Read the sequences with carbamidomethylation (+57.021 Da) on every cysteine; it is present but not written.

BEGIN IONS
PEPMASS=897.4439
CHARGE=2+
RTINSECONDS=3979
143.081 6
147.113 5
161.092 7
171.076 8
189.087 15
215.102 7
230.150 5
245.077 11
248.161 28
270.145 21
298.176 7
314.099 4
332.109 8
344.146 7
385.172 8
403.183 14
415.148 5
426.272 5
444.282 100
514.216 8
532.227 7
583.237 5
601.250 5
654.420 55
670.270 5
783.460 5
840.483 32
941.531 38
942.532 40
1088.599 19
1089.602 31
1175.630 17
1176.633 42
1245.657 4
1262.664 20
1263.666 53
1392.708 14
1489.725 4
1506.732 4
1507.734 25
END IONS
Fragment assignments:
- 147.113: y1
- 248.161: y2
- 444.282: y4
- 654.420: y6
- 783.460: y7
- 840.483: y8
- 941.531: y9
- 1088.599: y10
- 1175.630: y11
- 1262.664: y12
- 1506.732: y14
- 189.087: b2
- 403.183: b4
- 532.227: b5
- 230.150: y2-18
- 426.272: y4-18
- 171.076: b2-18
- 270.145: b3-18
- 385.172: b4-18
- 514.216: b5-18
- 601.250: b6-18
- 161.092: a2
- 215.102: int. VD
- 245.077: int. DE
- 298.176: int. PVT
- 314.099: int. DES-18
- 332.109: int. DES
- 344.146: int. VDE
- 942.532: y9 isotope
Proposed peptide: STVDESSFTGEPLPVTK (99%)
Mods: none | Explained intensity: 73% | Bonds covered: 13 of 16 | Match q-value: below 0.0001 | Species: Pisum sativum | Precursor neutral mass: 1792.873 Da | Order not shown by the fragments: S1-T2, P12-L13, P14-V15

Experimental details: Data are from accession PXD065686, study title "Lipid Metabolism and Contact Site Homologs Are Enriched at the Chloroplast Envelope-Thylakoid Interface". This one is from Lathyrus oleraceus. The digestion used trypsin. Data were collected on Orbitrap Eclipse.